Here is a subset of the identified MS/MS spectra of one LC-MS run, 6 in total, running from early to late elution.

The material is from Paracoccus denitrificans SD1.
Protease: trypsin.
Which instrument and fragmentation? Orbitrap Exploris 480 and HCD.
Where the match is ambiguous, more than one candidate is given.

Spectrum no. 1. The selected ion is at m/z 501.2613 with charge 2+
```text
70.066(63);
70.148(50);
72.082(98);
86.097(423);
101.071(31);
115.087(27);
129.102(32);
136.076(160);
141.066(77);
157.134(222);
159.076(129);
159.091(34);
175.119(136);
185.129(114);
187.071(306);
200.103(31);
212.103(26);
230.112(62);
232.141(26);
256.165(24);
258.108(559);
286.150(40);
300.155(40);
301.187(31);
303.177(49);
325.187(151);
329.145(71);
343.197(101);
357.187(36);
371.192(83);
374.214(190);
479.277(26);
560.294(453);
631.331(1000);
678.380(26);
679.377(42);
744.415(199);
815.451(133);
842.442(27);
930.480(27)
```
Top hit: ADAIAWAQR
Est. probability: 99%
Next best: none found
Protein: Octaprenyl diphosphate synthase (Pden_2031, A1B3M9)
Location: 296-304
Protein's organism: Paracoccus denitrificans
Neutral mass: 1000.508 Da
Annotated peaks:
L/I immonium	86.097
Q immonium	101.071
int AI-CO	157.134
a2	159.076
W immonium	159.091
y1	175.119
int AI	185.129
b2	187.071
int AQ	200.103
a3	230.112
int AIA	256.165
b3	258.108
y2-NH3	286.150
int DAI	300.155
y2	303.177
a4	343.197
y3-NH3	357.187
b4	371.192
y3	374.214
y4	560.294
y5	631.331
y6	744.415
y7	815.451
y8	930.480

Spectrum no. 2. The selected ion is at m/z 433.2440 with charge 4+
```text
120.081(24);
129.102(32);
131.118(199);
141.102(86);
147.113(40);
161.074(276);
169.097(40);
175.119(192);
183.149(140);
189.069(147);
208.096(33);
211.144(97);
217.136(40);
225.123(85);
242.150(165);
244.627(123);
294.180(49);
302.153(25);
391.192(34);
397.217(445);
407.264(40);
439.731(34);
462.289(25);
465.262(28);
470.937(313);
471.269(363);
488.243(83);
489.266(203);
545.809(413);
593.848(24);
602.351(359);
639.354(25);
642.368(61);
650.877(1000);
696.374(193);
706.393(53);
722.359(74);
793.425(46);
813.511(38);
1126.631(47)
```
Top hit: GMLQPLIVRPHPTDR
Est. probability: 99%
Next best: none found
Protein: ParB-like partition protein (Pden_0007, A1AXY0)
Location: 68-82
Protein's organism: Paracoccus denitrificans
Neutral mass: 1728.947 Da
Annotated peaks:
a2	161.074
y1	175.119
int PL-CO	183.149
b2	189.069
int PL	211.144
int LQ	242.150
y4(2+)	244.627
b3	302.153
y3	391.192
y7(2+)	439.731
y4	488.243
y8(2+)	489.266
y9(2+)	545.809
y10(2+)	602.351
y11-NH3(2+)	642.368
y11(2+)	650.877
y12-NH3(2+)	706.393
y6	722.359
Probable second peptide in the scan: APGMTLFK (2+, m/z 432.74): y1 147.113, b2 169.097, y2 294.180, y3 407.264, y5 639.354, y6 696.374, y7 793.425

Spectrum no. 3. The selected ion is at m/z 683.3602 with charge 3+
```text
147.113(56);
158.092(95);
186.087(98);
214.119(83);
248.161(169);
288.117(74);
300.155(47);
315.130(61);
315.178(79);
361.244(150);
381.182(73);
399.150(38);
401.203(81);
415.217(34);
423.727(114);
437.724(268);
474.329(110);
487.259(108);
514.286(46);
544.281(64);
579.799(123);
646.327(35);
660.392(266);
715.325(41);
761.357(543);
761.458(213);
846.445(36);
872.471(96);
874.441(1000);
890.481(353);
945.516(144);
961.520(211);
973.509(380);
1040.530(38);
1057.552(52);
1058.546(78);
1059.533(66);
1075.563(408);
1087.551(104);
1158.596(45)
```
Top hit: GTRPSFDLVNAETGEIITK
Est. probability: 99%
Next best: none found
Protein: DNA-directed RNA polymerase subunit beta (rpoB, A1B015)
Location: 260-278
Protein's organism: Paracoccus denitrificans
Neutral mass: 2047.059 Da
Annotated peaks:
y1	147.113
b3(2+)	158.092
int NA	186.087
int VN	214.119
y2	248.161
int ETG	288.117
int GEI	300.155
int NAE	315.130
b3	315.178
y3	361.244
b7(2+)	381.182
int TGEI	401.203
b8(2+)	437.724
y4	474.329
b9(2+)	487.259
b10(2+)	544.281
b11(2+)	579.799
b6	646.327
y6	660.392
b7	761.357
a8	846.445
y8-H2O	872.471
b8	874.441
y8	890.481
a9	945.516
y9	961.520
b9	973.509
y10-H2O	1057.552
y10-NH3	1058.546
y10	1075.563
b10	1087.551
b11	1158.596

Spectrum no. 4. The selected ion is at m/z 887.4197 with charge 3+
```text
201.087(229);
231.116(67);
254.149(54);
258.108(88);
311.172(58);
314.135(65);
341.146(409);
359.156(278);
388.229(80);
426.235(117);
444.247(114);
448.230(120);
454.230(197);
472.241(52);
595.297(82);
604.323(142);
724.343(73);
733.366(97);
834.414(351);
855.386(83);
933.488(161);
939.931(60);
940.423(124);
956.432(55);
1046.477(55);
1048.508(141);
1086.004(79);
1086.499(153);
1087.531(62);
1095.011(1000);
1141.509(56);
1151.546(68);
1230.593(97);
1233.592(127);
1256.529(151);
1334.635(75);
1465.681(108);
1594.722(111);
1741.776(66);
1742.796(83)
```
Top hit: AEGTIPGGVHFEMTGQDVTECIGGVR
Est. probability: 90%
Next best: none found
Protein: Phospho-2-dehydro-3-deoxyheptonate aldolase (Pden_3934, A1B906)
Location: 405-430
Protein's organism: Paracoccus denitrificans
Neutral mass: 2659.237 Da
Annotated peaks:
b2	201.087
b3	258.108
int PGGV	311.172
b4-H2O	341.146
b4	359.156
y4	388.229
a5	444.247
int PGGVH	448.230
b5-H2O	454.230
b5	472.241
int PGGVHF	595.297
y6	604.323
y14-H2O(2+)	724.343
y7	733.366
y8	834.414
b17-H2O(2+)	855.386
y9	933.488
y17(2+)	939.931
y20(2+)	1046.477
y10	1048.508
y21-H2O(2+)	1086.004
y21-NH3(2+)	1086.499
y21(2+)	1095.011
y22(2+)	1151.546
y24(2+)	1230.593
y12	1233.592
y13	1334.635
y14	1465.681
y15	1594.722
y16	1741.776

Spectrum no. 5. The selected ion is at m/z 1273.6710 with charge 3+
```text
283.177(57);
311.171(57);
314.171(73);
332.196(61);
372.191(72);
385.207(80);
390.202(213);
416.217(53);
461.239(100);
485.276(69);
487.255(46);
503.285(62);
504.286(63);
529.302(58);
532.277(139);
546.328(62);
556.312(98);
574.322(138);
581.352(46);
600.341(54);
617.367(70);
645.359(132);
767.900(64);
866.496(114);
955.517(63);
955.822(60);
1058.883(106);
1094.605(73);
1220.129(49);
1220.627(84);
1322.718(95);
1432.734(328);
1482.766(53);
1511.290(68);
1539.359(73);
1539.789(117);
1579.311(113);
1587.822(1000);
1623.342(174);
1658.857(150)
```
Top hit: ELFLAAPGGVPTQVAFSQATLWPDLDLDREHGVIR
Est. probability: 90%
Next best: none found
Protein: Dihydroxy-acid dehydratase (ilvD, A1B673)
Location: 377-411
Protein's organism: Paracoccus denitrificans
Neutral mass: 3817.991 Da
Annotated peaks:
int PGGV	311.171
int FLA	332.196
b3-H2O	372.191
b3	390.202
b4-H2O	485.276
b4	503.285
a5	546.328
b5-H2O	556.312
b5	574.322
y5	581.352
a6	617.367
b6	645.359
y13(2+)	767.900
y7	866.496
b10	955.517
y9	1094.605
y21(2+)	1220.129
y21(2+) 13C	1220.627
y11	1322.718
y25(2+)	1432.734
y29-NH3(2+)	1579.311
y29(2+)	1587.822
y30(2+)	1623.342
y31(2+)	1658.857

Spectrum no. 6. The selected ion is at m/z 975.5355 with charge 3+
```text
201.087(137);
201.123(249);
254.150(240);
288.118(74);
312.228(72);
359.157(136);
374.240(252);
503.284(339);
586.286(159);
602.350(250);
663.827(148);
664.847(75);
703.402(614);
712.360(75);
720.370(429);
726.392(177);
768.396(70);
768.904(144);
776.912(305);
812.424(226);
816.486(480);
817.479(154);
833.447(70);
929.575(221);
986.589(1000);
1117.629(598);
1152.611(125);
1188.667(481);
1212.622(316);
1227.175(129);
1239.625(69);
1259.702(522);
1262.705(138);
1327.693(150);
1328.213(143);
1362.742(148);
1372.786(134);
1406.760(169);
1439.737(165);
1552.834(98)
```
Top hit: ISAEANLQLAHYQLLAAMGLLTVENLK
Est. probability: 99%
Next best: none found
Protein: Type I secretion outer membrane protein, TolC family (Pden_2727, A1B5L7)
Location: 400-426
Protein's organism: Paracoccus denitrificans
Neutral mass: 2923.585 Da
Annotated peaks:
int AE	201.087
b2	201.123
b3-H2O	254.150
int SAE	288.118
int SAEA	359.157
y3	374.240
y4	503.284
b6	586.286
y5	602.350
y6	703.402
b13(2+)	720.370
b14-NH3(2+)	768.396
b14(2+)	776.912
y7	816.486
b15(2+)	833.447
y8	929.575
y9	986.589
y10	1117.629
y11	1188.667
y22(2+)	1227.175
y12	1259.702
y23(2+)	1262.705
y25(2+)	1362.742
y13	1372.786
b13	1439.737
b14	1552.834